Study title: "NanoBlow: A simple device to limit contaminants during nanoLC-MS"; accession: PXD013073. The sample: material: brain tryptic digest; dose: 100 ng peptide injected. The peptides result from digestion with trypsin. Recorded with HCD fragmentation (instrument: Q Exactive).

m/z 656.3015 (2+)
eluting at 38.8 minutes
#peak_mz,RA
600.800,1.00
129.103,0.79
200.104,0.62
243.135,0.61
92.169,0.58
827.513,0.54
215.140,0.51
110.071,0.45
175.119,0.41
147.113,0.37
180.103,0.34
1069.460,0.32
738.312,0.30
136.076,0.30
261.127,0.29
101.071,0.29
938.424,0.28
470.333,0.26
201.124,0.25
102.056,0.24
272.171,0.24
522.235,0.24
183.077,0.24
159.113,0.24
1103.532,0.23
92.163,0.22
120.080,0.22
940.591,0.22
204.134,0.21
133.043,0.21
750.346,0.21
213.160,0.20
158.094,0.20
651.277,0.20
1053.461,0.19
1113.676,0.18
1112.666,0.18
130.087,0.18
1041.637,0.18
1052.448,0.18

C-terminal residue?
K = lysine.

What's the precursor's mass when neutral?
1310.588 Da, where the mass equals 2 times (m/z − 1.00728).

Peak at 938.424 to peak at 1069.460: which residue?
Gap 131.036: methionine (M), residue mass 131.040.

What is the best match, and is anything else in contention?
LEMSISESC[+57.0215]QK
Conf.: 99%
Not ruled out: none found

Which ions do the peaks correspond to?
129.103 y1-H2O | 243.135 b2 | 215.140 a2 | 147.113 y1 | 1069.460 y9 | 738.312 y6 | 101.071 immonium Q | 938.424 y8 | 102.056 immonium E | 522.235 y4 | 133.043 immonium C(cam) | 651.277 y5 | 1053.461 y9-NH3 iso1 | 130.087 y1-NH3 | 1052.448 y9-NH3

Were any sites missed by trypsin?
Missed sites: 0.

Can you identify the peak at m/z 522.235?
The ion y4 gives the peak at m/z 522.235; it corresponds to the last 4 residues (SCQK), charge 1+.

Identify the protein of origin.
Transmembrane protein 132B (Tmem132b, F7BAB2), residues 764 to 774.